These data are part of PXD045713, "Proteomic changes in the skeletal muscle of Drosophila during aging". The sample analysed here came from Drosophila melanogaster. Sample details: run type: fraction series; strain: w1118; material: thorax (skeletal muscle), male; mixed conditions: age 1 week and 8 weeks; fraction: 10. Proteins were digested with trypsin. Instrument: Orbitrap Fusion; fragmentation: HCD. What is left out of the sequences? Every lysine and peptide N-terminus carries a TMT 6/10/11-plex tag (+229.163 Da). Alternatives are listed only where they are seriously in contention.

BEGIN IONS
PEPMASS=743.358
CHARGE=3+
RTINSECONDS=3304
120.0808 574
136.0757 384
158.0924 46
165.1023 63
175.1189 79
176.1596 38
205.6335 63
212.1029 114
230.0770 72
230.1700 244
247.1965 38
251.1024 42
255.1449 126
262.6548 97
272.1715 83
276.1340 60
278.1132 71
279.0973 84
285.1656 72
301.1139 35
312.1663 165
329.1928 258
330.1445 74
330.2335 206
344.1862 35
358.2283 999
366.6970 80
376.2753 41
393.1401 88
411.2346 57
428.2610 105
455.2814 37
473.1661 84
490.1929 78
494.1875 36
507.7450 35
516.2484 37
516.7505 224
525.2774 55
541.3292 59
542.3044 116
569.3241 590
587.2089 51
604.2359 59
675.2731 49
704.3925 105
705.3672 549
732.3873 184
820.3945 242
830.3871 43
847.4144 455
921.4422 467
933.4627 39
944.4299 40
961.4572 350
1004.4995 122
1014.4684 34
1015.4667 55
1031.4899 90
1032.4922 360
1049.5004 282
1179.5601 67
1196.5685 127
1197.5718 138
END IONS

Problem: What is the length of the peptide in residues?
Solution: It has 17 residues.

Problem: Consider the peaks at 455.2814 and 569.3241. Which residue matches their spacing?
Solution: They sit 114.0427 apart, and that matches asparagine (N) (residue mass 114.0429).

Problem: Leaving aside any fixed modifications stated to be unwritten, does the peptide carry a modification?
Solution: Modifications to report: none.

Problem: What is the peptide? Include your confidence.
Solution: {"QPNYDNAFQTDYNVGPR": "99%"}

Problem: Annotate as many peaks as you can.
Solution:
b1 358.2283
b3 569.3241
F immonium 120.0808
y6 705.3672
y8 921.4422
b5 847.4144
Y immonium 136.0757
b7 1032.4922
b6 961.4572
y9 1049.5004
y3 329.1928
cleaved tag 230.1700
y7 820.3945
a1 330.2335
b4 732.3873
y3-17 312.1663
y10 isotope 1197.5718
y10 1196.5685
y2-17 255.1449
a7 1004.4995
y5 542.3044
int(PN) 212.1029
a4 704.3925
y4 428.2610
y9-18 1031.4899
int(NYD) 393.1401
int(YD) 279.0973
y2 272.1715
y1 175.1189
int(PNYD) 490.1929
int(DN) 230.0770
int(NY) 278.1132
b8 1179.5601
y3^2 165.1023
int(FQ) 276.1340
int(PNYDN) 604.2359
a3 541.3292
y4-17 411.2346
b7-17 1015.4667
y5-17 525.2774
int(PNYDNA) 675.2731
y1-17 158.0924
int(YD-28) 251.1024
b6-17 944.4299
a6 933.4627
b2 455.2814
y9-18^2 516.2484
int(TDYN) 494.1875
int(DNA) 301.1139